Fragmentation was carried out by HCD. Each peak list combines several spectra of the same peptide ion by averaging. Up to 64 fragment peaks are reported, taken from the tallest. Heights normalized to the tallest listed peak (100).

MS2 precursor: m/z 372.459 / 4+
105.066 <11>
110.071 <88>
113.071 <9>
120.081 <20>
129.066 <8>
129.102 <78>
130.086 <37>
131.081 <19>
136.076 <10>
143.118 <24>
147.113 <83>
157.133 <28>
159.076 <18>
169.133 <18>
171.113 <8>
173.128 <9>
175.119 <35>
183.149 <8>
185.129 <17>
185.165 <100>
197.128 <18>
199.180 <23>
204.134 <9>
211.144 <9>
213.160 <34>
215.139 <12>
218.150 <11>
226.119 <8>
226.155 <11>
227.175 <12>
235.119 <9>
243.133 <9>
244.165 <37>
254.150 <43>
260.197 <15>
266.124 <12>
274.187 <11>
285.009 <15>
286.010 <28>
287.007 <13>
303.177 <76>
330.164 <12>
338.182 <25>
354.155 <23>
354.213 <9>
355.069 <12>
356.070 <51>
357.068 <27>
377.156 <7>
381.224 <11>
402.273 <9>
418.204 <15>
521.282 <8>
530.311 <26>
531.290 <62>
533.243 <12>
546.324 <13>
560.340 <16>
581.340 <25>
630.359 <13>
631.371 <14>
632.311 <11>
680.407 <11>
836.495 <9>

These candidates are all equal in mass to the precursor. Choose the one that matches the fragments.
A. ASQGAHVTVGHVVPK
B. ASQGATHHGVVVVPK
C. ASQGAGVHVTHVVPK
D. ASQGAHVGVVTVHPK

The answer is D.

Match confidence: very high, 99%
Peak annotations: 147.113 (y1), 244.165 (y2), 381.224 (y3), 581.340 (y5), 680.407 (y6), 836.495 (y8), 159.076 (b2), 129.102 (y1-H2O), 130.086 (y1-NH3), 226.155 (y2-H2O), 131.081 (a2), 266.124 (internal GAH), 338.182 (internal TVH), 110.071 (imm. H)